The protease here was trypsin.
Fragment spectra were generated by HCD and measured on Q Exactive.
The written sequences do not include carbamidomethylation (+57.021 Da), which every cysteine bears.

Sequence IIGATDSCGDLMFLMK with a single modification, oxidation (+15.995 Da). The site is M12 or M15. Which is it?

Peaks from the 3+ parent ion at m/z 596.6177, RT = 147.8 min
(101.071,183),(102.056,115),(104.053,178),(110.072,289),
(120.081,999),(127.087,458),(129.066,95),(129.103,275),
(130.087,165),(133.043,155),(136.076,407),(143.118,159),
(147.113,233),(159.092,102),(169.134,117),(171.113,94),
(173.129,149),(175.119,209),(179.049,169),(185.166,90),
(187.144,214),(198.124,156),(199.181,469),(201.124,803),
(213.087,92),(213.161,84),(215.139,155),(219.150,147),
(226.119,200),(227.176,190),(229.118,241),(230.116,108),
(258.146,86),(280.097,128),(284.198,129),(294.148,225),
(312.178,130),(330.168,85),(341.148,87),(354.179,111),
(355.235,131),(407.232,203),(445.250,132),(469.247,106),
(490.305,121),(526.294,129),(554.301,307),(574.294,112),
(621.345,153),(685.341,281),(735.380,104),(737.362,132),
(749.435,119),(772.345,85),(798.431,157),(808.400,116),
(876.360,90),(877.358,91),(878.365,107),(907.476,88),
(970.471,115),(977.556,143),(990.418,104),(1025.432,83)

ion(s): y2 at 294.148, y3 at 407.232 and y4 at 554.301 | fits: M15 | does not fit: M12. Localized to M15: IIGATDSCGDLMFLM[Oxidation]K.

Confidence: 0.99
Fragment annotation:
120.081 immonium F
199.181 a2
554.301 y4
685.341 y5
129.103 y1-H2O
147.113 y1
294.148 y2
407.232 y3
227.176 b2
104.053 immonium M
130.087 y1-NH3
798.431 y6
133.043 immonium C(cam)
621.345 y5-CH4SO
355.235 b4
284.198 b3
490.305 y4-CH4SO
970.471 y8
230.116 internal-GAT
990.418 b10